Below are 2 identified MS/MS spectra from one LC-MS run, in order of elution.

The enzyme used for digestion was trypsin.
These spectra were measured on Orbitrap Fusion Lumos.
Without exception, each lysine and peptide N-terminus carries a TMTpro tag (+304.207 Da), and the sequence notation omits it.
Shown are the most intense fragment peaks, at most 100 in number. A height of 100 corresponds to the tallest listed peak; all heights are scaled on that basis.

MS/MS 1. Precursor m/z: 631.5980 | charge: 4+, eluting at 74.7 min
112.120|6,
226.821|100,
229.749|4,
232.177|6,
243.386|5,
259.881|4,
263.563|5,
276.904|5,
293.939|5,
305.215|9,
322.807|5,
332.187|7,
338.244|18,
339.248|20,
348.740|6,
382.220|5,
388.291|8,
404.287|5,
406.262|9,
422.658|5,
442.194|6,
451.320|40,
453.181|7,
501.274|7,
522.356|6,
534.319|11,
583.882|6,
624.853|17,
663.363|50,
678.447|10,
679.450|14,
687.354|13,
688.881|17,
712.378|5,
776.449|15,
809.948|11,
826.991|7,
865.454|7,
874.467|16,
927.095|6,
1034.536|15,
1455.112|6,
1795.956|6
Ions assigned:
y4	501.274
y5 +W	687.354
y7 2+ +KE	624.853
y8 2+ +Q	688.881
y10 2+ +EL	809.948
y11 2+ +E	874.467
b1 +T	406.262
b2 +Q	534.319
b3 +Q[+0.9840]	663.363
b4 +I	776.449
b6 +EE	1034.536
y3-H2O	382.220
y11-H2O 2+	865.454
intact tag	305.215
Candidates:
1) TQQ[+0.9840]IEELQKEWTQPR, probability 95%
Mass error: +0.1 ppm
Neutral mass: 2522.363 Da
Residues the ladder does not order: K9-E10, T12-R15

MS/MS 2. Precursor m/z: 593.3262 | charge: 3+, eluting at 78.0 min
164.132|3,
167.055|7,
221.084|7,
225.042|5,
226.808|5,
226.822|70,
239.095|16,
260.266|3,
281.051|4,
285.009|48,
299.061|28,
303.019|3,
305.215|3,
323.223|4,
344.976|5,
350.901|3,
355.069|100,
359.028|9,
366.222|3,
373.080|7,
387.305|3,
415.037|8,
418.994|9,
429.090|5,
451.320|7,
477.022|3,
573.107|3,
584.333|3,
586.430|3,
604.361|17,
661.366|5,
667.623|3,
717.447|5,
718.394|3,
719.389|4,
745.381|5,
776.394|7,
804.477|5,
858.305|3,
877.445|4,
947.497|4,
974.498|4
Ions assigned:
y5	661.366
y6 +N[+0.9840]	776.394
y7 +T	877.445
y8 +P	974.498
b3 +IAD	604.361
b4 +L	717.447
b5 +S	804.477
intact tag	305.215
Candidates:
1) IADLSPTN[+0.9840]EFIPR, probability 85%
Mass error: -0.8 ppm
Neutral mass: 1776.957 Da
Residues the ladder does not order: I1-D3, E9-R13